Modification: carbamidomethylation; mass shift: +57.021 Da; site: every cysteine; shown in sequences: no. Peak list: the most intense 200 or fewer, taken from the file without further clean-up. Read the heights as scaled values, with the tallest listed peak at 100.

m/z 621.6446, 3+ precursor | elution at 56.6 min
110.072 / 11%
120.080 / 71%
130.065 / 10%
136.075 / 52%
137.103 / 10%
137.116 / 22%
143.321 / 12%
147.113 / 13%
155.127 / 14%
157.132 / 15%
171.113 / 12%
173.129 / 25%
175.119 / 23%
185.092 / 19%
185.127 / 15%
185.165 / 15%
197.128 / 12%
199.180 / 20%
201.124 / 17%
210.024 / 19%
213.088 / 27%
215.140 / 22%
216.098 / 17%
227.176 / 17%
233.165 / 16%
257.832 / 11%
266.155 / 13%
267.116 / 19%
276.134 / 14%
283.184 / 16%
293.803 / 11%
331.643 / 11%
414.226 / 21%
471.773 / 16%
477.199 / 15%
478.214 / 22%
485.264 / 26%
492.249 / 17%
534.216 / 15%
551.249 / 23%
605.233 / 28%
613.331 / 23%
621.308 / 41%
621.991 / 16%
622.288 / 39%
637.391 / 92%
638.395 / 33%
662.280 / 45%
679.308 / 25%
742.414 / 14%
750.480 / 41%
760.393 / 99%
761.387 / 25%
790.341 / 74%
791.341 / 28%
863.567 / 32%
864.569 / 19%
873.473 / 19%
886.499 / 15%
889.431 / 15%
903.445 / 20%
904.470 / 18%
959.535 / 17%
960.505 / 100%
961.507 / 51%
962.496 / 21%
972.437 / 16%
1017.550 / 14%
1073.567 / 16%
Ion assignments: 120.080 (imm. F) | 136.075 (imm. Y) | 137.116 (y1-H2O) | 155.127 (y1) | 173.129 (int(IS-CO)) | 185.092 (a2) | 201.124 (int(IS)) | 213.088 (b2) | 266.155 (y2-NH3) | 276.134 (int(FQ)) | 283.184 (y2) | 414.226 (y3) | 477.199 (b4) | 478.214 (int(FQAM)) | 485.264 (y4) | 534.216 (b5) | 613.331 (y5) | 662.280 (b6) | 760.393 (y6) | 790.341 (b7) | 791.341 (b7 isotope) | 873.473 (y7) | 960.505 (y8) | 961.507 (y8 isotope) | 972.437 (b9-H2O)
Best candidate: DPYTGQQISLFQAMQK(+8) (confidence 99%)
Calculated mass: 1861.9124 Da
Error: -0.2 ppm
Intensity explained: 48%
Backbone bonds with an ion: 13 of 15
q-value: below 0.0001
Order not shown by the fragments: D1-P2, Y3-T4

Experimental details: organism=Homo sapiens. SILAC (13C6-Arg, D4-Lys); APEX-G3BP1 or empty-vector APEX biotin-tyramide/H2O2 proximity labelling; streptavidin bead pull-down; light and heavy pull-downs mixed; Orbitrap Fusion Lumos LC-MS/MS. Sample conditions: strain: PC-3; material: cells; extract: streptavidin pull-down of APEX-biotinylated proteins; silac mix: light empty-vector APEX control and heavy APEX-G3BP1. The protein sample was treated with trypsin for digestion. Peptides were fragmented with HCD and the spectra were recorded on Orbitrap Fusion Lumos.